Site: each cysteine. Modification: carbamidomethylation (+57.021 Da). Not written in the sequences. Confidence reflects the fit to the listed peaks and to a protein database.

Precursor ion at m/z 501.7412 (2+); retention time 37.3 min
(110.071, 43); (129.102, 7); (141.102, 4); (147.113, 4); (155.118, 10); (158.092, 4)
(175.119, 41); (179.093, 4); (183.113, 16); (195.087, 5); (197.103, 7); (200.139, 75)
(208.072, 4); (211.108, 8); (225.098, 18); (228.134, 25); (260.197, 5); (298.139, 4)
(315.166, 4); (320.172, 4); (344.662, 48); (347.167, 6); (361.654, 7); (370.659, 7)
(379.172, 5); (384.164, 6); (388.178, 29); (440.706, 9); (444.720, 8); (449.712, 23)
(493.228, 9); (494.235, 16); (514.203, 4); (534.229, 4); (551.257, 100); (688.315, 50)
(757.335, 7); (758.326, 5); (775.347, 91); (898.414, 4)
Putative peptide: NLSHGFGDR
Estimated confidence: secure
Mods: none; Molecular formula: C42H63N15O14; Monoisotopic mass: 1001.4679 Da; Precursor error: -0.0 ppm; Matched intensity: 84%; Bonds covered: 7 of 8; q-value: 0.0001; Taxon: Dehalobacter restrictus; Residues whose order the peaks leave open: G7-D8
Fragment annotation:
175.119: y1
347.167: y3
494.235: y4
551.257: y5
688.315: y6
344.662: y6(2+)
775.347: y7
388.178: y7(2+)
444.720: y8(2+)
228.134: b2
315.166: b3
158.092: y1-NH3
534.229: y5-NH3
757.335: y7-H2O
758.326: y7-NH3
379.172: y7-H2O(2+)
211.108: b2-NH3
298.139: b3-NH3
200.139: a2
493.228: p-NH3(2+)
195.087: internal HG
197.103: internal SH-CO
225.098: internal SH
110.071: Imm-H

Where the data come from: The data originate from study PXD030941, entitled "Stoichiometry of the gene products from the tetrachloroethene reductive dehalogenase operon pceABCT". The sample was sourced from Dehalobacter restrictus. The protease here was trypsin. Fragmentation was carried out by HCD, with Orbitrap Exploris 480 as the instrument.